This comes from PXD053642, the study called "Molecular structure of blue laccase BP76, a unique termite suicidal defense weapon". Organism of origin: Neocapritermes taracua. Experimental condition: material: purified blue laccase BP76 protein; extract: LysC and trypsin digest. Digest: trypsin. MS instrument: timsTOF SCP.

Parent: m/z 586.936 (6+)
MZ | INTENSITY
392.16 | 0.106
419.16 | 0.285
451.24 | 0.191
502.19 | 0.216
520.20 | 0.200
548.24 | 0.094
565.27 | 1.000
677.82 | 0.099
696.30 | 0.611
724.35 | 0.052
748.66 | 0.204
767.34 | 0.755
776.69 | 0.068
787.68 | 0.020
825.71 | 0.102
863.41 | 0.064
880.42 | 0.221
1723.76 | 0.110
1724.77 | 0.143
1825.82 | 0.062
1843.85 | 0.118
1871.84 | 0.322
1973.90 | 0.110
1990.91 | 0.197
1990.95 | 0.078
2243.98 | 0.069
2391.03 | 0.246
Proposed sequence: M(ox)GDVTPASDLHHPFHLHGYDFFVIAMDQFR (strong, 90%)
Mods: oxidation on M1 | Share of listed intensity explained: 68% | Cleavages seen: 8 of 29 | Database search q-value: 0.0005 | Observed mass: 3515.572 Da
Peaks accounted for: 565.27 is y4, 696.30 is y5, 767.34 is y6, 880.42 is y7, 419.16 is b4, 520.20 is b5, 2243.98 is b20, 748.66 is b20(3+), 2391.03 is b21, 548.24 is y4-NH3, 502.19 is b5-H2O